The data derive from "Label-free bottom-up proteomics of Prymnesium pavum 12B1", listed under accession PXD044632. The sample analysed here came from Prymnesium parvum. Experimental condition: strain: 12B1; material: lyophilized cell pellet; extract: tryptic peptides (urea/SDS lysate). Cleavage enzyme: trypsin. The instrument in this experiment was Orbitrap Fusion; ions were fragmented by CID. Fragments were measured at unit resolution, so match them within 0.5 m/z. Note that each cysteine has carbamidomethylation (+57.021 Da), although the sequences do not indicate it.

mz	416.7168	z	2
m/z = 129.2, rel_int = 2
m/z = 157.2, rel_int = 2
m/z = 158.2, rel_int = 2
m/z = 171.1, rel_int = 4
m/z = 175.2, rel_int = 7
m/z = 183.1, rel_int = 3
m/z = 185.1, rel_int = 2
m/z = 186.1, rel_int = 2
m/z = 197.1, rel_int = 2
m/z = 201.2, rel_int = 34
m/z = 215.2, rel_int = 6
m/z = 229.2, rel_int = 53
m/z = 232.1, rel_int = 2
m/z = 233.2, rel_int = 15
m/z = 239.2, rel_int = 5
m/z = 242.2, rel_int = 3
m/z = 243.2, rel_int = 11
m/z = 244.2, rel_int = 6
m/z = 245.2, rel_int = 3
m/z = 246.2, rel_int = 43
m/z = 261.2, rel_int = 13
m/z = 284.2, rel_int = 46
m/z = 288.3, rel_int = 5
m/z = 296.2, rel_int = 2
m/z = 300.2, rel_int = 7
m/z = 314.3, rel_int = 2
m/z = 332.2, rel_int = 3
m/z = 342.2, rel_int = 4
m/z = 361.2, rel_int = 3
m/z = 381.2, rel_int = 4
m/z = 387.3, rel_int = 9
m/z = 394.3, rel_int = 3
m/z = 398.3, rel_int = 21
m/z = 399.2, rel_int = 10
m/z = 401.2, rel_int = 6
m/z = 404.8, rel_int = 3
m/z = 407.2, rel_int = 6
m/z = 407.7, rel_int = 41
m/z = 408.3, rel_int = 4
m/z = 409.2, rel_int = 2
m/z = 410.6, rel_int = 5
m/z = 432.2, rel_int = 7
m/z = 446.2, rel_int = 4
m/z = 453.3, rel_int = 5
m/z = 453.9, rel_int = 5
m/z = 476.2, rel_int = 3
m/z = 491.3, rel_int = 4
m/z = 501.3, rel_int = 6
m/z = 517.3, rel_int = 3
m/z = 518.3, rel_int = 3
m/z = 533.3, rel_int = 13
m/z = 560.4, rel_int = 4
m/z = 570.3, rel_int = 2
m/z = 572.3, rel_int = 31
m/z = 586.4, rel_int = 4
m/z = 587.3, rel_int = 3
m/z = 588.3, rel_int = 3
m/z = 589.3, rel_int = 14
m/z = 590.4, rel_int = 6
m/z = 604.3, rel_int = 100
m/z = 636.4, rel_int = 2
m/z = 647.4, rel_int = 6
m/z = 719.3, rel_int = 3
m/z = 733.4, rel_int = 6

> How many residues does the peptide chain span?
The peptide has 7 residues.

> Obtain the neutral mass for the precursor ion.
In daltons, 831.419, from (m/z − 1.00728) × 2.

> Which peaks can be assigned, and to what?
157.2 y1-H2O+, 158.2 y1-NH3+, 175.2 y1+, 201.2 a2+, 229.2 b2+, 246.2 y2+, 300.2 b3+, 401.2 b4+, 407.7 parent-H2O++, 432.2 y3+, 533.3 y4+, 586.4 y5-H2O+, 604.3 y5+, 733.4 y6+

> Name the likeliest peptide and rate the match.
VEATWAR
Conf.: 99%

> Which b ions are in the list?
b2, b3 and b4.